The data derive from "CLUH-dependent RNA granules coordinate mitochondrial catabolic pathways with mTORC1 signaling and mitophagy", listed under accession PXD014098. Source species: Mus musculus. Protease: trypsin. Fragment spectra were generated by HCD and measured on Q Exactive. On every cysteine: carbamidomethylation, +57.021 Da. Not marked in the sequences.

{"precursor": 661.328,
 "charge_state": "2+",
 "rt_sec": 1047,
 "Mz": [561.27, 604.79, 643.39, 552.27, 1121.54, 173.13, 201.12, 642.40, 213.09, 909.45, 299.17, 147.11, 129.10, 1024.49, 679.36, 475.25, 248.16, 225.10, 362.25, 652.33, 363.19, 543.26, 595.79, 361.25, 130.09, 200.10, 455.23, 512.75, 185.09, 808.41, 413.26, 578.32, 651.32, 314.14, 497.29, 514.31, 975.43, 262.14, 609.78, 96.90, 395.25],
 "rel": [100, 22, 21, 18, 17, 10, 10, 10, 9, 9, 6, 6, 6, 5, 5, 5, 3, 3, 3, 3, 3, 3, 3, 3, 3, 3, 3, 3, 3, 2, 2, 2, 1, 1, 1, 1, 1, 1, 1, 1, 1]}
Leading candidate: ISPDTETSKTDK (prob. 99%)
Chemical formula: C54H92N14O24
Share of listed intensity explained: 77%
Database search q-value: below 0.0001
From protein: Trans-Golgi network integral membrane protein 1 (Tgoln1, Q62313)
Location: 181-192
Measured neutral mass: 1320.641 Da
Order taken from the database: T7-K9
Matched peaks: y1 (147.11); y2 (262.14); y3 (363.19); y6 (679.36); y7 (808.41); y8 (909.45); y8^2 (455.23); y9 (1024.49); y9^2 (512.75); y10 (1121.54); y10^2 (561.27); y11^2 (604.79); b2 (201.12); y1-H2O (129.10); y1-NH3 (130.09); y10-H2O^2 (552.27); y11-H2O^2 (595.79); a2 (173.13); p-H2O^2 (652.33); SP internal (185.09); PD internal (213.09); PDT internal (314.14)